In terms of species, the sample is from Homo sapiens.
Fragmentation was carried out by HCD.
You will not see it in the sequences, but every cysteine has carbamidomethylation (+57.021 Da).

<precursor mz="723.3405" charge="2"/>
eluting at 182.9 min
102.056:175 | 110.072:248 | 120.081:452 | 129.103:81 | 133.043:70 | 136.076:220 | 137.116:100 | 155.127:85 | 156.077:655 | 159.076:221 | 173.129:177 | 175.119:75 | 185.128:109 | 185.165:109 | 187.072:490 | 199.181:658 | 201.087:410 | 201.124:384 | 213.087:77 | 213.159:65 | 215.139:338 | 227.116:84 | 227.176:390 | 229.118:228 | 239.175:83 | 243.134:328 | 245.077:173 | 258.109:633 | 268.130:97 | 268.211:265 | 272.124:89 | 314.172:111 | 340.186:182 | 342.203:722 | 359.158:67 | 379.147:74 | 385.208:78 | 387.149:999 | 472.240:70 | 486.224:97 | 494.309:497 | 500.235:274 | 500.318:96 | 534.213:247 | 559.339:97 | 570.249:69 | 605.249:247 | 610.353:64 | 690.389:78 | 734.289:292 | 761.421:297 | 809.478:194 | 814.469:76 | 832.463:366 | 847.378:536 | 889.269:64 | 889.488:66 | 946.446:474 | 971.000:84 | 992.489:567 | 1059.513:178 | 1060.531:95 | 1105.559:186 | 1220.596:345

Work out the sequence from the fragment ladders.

With a charge of 2+, the precursor at m/z 723.3405 amounts to 1444.666 Da as a neutral molecule.

Series: y; read from: C-terminus; start: water plus a proton (19.018):
y1 156.077: +137.059 = H
y2 227.116: +71.039 = A
y4 534.213: +307.097 = possibly C(+57.02) + F (order not shown)
y5 605.249: +71.036 = A
y6 734.289: +129.040 = E
y7 847.378: +113.089 = L/I
y8 946.446: +99.068 = V
Intact peptide (MH+) less the final y ion: 499.23 = residues not identified by this step

b-ion ladder, read starting at the N-terminus, from a single proton (1.007):
b 187.072: +186.065 = possibly W, or A + D, or E + G (order not shown)
b 258.109: +71.037 = A
b 387.149: +129.040 = E
b 500.235: +113.086 = L/I

Reading, N- to C-terminus: [186.065 Da]AELVLEA[307.097 Da]AH (unresolved stretches are given as masses). L = Leu or Ile.

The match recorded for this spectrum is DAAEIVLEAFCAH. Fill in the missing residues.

The gap of 186.065 is DA, calculated 186.064.
The gap of 307.097 is FC[+57.0215], calculated 307.099.
The whole peptide comes to 1444.666 Da, against 1444.666 measured.

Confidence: very high, 99%
Assigned peaks:
102.056	immonium E
110.072	immonium H
120.081	immonium F
133.043	immonium C(cam)
156.077	y1
159.076	a2
187.072	b2
227.116	y2
258.109	b3
272.124	int AAE
314.172	int AEI
359.158	a4
385.208	int AAEI
387.149	b4
472.240	a5
500.235	b5
534.213	y4
605.249	y5
734.289	y6
847.378	y7
946.446	y8
Likely co-fragmented peptide: LLDICAAMGLLEK [z=2] - b2 227.176, b3 342.203, y6 690.389, y7 761.421, y8 832.463, y9 992.489, y11 1220.596